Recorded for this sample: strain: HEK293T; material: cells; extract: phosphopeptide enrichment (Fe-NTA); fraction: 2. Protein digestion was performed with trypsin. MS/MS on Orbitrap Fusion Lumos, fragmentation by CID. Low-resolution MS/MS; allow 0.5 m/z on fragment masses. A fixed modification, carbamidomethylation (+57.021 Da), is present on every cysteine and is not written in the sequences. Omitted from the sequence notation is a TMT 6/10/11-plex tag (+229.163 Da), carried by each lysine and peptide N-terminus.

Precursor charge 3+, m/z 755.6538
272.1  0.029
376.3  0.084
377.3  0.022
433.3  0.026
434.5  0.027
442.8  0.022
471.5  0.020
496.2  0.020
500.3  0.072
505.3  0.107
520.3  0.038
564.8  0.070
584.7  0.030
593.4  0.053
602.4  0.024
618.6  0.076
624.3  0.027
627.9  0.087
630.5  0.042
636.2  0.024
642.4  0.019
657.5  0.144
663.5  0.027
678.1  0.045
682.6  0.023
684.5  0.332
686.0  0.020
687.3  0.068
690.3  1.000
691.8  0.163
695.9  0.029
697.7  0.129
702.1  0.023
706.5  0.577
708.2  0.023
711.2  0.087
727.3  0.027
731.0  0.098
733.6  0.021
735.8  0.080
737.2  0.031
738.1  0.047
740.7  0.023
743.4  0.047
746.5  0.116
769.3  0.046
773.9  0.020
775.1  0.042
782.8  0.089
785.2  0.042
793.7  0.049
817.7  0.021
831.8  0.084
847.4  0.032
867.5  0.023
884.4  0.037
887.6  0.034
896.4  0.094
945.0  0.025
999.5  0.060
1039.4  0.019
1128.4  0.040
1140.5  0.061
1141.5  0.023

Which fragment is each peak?
y(1)+ +K 376.3 | y(2)+ +E 505.3 | y(3)+ +L 618.6 | b(2)+ +EH 496.2 | b(3)+ +Q 624.3 | b(5)+ +EM 884.4 | b(6)+ +D 999.5 | b(7)+ +E 1128.4 | b(7)++ 564.8 | b(8)++ +G 593.4 | y(4)-H3PO4+ 687.3 | y(7)-H3PO4+ 1039.4 | y(7)-H3PO4++ 520.3 | y(9)-H3PO4++ 642.4 | b(5)-NH3+ 867.5 | b(9)-H3PO4++ 627.9 | b(12)-H3PO4++ 831.8 | b(13)-H3PO4++ or y(5)-NH3+ 896.4

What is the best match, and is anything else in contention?
EHQEMDEGS[+79.9663]QS[+79.9663]LEK - 0.99

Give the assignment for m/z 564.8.
Identity of m/z 564.8: b(7)++ - the first 7 residues (EHQEMDE), charge 2+.

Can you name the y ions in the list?
y1, y2 and y3.

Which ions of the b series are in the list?
b2, b3, b5, b6, b7 and b8.

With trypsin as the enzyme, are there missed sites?
It has none.